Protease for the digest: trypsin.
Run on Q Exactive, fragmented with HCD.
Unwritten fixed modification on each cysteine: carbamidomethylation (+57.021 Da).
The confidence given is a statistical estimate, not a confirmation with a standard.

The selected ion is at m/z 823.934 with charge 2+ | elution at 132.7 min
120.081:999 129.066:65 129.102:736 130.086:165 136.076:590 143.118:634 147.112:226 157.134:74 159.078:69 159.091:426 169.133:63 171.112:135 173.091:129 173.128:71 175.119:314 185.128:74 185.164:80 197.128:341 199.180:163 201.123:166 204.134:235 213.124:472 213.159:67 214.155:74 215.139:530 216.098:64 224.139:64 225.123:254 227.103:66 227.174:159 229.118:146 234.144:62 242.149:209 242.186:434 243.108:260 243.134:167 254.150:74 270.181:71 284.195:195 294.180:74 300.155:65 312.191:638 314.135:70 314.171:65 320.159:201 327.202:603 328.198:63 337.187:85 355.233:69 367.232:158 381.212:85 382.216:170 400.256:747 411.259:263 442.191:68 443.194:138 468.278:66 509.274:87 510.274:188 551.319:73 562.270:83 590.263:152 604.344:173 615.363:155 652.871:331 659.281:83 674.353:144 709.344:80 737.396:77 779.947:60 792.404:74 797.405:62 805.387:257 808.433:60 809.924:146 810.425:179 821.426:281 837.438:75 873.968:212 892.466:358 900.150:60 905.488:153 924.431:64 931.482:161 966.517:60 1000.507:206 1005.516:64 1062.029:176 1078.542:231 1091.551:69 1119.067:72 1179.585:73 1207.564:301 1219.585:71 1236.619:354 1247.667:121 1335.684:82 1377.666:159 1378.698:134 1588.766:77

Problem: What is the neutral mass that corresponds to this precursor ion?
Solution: 1645.853 Da, the result of (m/z minus 1.00728) times 2.

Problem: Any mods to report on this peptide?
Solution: Yes. Mods: acetylation on the N-terminus.

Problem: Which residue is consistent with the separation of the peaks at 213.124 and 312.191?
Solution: Difference 99.067, in line with valine (V) (residue mass 99.068).

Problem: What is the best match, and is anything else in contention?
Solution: (+42.01)-AVVVGTWAFSNQAVR (99%)

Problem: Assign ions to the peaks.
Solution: 120.081: F immonium | 159.091: W immonium | 175.119: y1 | 185.128: a2 | 213.124: b2 | 284.195: a3 | 294.180: b3-H2O | 312.191: b3 | 328.198: y3-NH3 | 355.233: internal-VVVG | 411.259: b4 | 468.278: b5 | 551.319: b6-H2O | 674.353: y6 | 737.396: b7-H2O | 808.433: b8-H2O | 821.426: y7 | 892.466: y8 | 1078.542: y9 | 1179.585: y10 | 1219.585: y11-NH3 | 1236.619: y11 | 1335.684: y12

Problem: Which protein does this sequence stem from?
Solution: Uncharacterized protein (NEMVEDRAFT_v1g169148, A7SD31), residues 2 to 16.

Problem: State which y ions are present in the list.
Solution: y1, y6, y7, y8, y9, y10, y11 and y12.

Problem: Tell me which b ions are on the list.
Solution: b2, b3, b4 and b5.

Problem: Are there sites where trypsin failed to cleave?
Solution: No missed cleavages.